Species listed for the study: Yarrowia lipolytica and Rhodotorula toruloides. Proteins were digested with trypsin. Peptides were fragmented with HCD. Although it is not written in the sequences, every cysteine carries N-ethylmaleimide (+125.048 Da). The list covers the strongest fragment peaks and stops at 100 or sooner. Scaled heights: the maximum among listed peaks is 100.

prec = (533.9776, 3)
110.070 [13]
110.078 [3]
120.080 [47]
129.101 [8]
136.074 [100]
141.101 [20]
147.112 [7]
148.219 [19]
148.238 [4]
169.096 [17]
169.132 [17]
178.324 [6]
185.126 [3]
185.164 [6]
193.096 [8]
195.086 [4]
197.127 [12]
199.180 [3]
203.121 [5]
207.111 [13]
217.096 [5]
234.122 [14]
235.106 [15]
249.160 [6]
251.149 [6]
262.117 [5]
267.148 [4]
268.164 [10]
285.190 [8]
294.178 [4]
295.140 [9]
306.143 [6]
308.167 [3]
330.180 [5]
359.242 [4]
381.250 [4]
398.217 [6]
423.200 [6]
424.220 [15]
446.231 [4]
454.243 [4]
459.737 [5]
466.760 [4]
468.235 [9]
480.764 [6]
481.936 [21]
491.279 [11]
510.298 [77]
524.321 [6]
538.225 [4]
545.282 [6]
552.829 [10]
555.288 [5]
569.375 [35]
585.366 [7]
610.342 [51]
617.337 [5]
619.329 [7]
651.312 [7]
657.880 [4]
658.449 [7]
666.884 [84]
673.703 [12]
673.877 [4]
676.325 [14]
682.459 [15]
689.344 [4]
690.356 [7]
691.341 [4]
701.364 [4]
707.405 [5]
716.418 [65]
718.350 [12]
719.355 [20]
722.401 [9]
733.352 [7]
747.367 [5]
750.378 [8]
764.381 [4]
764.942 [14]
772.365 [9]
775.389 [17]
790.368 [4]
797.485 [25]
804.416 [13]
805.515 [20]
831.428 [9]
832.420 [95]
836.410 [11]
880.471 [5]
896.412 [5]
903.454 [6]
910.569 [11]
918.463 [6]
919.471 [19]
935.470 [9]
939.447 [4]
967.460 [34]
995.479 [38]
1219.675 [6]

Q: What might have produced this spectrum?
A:
#1 APVIDGHIDLPILAR, probability 0.99

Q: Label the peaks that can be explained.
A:
- imm H, 110.070
- a2, 141.101
- b2, 169.096
- b3, 268.164
- y5^2+, 285.190
- y3, 359.242
- b4, 381.250
- int IDGH, 423.200
- b9^2+, 459.737
- y14^3+, 510.298
- y9^2+, 524.321
- y10^2+, 552.829
- y5, 569.375
- y11^2+, 610.342
- y12-H2O^2+, 657.880
- y12^2+, 666.884
- y6, 682.459
- b7, 690.356
- y13-H2O^2+, 707.405
- y13^2+, 716.418
- y14^2+, 764.942
- y7, 797.485
- y8, 910.569
- b9, 918.463
- y11, 1219.675